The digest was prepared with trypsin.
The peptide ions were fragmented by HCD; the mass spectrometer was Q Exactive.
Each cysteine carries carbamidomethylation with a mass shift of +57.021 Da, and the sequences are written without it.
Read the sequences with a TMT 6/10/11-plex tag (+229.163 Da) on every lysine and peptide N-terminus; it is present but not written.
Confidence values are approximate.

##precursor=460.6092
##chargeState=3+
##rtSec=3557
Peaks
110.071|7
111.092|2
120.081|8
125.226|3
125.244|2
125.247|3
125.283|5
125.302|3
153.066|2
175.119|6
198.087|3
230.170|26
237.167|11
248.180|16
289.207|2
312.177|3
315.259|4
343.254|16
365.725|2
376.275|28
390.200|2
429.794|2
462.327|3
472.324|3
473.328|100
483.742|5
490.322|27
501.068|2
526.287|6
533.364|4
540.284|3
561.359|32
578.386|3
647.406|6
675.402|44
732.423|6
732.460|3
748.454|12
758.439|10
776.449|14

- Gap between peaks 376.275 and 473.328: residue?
  The residue mass of proline (P) is 97.053, which matches the gap of 97.053.

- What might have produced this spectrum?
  {"LFANTMPK": "99%"}

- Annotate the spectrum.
  376.275 y1 +K, 473.328 y2 +P, 237.167 y2²⁺, 343.254 b1 +L, 490.322 b2 +F, 561.359 b3 +A, 675.402 b4 +N, 776.449 b5 +T, 758.439 b5-H2O, 315.259 a1, 462.327 a2, 533.364 a3, 647.406 a4, 748.454 a5, 120.081 immonium F, 230.170 tag ion

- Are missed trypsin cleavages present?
  None were missed.

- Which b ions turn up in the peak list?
  b1, b2, b3, b4 and b5.